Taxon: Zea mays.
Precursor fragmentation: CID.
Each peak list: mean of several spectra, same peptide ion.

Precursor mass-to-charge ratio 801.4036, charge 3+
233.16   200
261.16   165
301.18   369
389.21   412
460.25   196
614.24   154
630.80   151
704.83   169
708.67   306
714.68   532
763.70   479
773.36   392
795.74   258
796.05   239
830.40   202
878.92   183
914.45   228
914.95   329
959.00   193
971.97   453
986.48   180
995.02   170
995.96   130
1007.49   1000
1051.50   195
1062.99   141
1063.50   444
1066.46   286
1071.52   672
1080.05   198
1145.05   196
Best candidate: IFQADAVLHFGTHGSLEFMPGK [good, 90%]
Molecular formula: C111H164N28O30S; Calculated mass: 2401.1889 Da; Explained intensity: 64%
Fragment annotation: 233.16 is a2, 261.16 is b2, 301.18 is y3, 389.21 is b3, 460.25 is b4, 630.80 is y12++, 714.68 is y20+++, 763.70 is y21+++, 878.92 is y16++, 914.45 is y17++, 914.95 is y17++ isotope, 971.97 is y18++, 1007.49 is y19++, 1051.50 is b19++, 1062.99 is y20-NH3++, 1071.52 is y20++, 1145.05 is y21++